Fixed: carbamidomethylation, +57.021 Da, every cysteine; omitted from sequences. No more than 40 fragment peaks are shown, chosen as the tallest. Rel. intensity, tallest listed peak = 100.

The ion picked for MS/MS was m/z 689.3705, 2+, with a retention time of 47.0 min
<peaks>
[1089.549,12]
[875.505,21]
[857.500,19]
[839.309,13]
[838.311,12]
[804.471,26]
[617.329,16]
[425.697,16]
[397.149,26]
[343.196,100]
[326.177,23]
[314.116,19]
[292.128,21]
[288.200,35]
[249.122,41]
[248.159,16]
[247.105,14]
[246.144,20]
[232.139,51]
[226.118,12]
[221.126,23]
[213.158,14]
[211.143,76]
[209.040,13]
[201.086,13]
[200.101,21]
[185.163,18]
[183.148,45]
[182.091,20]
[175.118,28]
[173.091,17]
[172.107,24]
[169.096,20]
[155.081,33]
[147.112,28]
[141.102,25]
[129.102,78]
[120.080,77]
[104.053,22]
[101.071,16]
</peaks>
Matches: {"QAMTAAGATTLITK": "fairly high, 90%"}
Formula: C58H104N16O20S | Theoretical neutral mass: 1376.7334 Da | Precursor error: -5.0 ppm | Intensity explained: 27% | Bonds covered: 5 of 13 | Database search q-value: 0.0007 | Measured neutral mass: 1376.726 Da | Residues whose order the peaks leave open: Q1-A2, M3-A5, G7-I12
Peak assignments: a1 at 101.07 | imm(M) at 104.05 | y1-H2O at 129.10 | y1 at 147.11 | a2 at 172.11 | b2-H2O at 182.09 | b2 at 200.10 | y2 at 248.16 | b3-NH3 at 314.12 | y8 at 804.47 | y9-H2O at 857.50 | y9 at 875.51

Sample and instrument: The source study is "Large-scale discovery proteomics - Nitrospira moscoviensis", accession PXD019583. The sample is from Nitrospira moscoviensis. Proteins were subjected to digestion with trypsin. The instrument used was Q Exactive.